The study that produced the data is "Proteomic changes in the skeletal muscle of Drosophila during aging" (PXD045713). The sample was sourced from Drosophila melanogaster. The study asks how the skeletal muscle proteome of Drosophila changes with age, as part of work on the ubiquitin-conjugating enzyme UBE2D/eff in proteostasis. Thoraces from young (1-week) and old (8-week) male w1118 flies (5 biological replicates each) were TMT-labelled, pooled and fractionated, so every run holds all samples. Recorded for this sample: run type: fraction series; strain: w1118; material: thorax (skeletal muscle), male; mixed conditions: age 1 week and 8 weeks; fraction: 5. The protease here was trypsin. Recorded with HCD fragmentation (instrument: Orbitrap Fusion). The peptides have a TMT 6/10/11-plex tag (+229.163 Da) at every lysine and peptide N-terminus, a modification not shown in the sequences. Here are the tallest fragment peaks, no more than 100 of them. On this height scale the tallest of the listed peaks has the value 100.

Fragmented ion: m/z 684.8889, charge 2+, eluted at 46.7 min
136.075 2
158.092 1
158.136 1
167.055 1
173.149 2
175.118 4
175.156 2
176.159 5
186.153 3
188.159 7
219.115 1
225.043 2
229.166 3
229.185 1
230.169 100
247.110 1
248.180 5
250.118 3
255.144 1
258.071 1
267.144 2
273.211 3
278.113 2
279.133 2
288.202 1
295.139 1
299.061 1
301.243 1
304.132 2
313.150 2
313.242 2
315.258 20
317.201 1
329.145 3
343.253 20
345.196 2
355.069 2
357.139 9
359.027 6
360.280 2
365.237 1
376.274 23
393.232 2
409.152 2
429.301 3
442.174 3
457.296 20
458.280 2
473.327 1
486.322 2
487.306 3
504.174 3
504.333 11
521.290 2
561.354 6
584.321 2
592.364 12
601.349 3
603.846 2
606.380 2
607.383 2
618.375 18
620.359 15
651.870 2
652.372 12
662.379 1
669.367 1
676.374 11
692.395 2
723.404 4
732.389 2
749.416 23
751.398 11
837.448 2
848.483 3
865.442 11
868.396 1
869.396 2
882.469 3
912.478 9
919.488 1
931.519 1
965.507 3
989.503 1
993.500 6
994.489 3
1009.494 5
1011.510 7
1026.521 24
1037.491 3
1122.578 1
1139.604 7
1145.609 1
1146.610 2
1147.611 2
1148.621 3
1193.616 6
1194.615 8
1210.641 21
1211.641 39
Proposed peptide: INYMNQK
P(correct): 99%
Modified residues: only the fixed ones
Bonds covered: 6 of 6
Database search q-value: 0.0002
Source protein: SD11922p (Spn55B, Q7JV69)
Organism: Drosophila melanogaster
Order taken from the database: none
Peak identities: 136.075 imm Y, 230.169 cleaved tag, 250.118 internal-NY-CO, 278.113 internal-NY, 315.258 a1, 343.253 b1, 376.274 y1, 409.152 internal-NYM, 429.301 a2, 457.296 b2, 486.322 y2-H2O, 487.306 y2-NH3, 504.333 y2, 592.364 a3, 601.349 y3-NH3, 618.375 y3, 620.359 b3, 676.374 prec-NH3++, 723.404 a4, 732.389 y4-NH3, 749.416 y4, 751.398 b4, 837.448 a5, 865.442 b5, 912.478 y5, 965.507 a6, 993.500 b6, 1009.494 y6-NH3, 1026.521 y6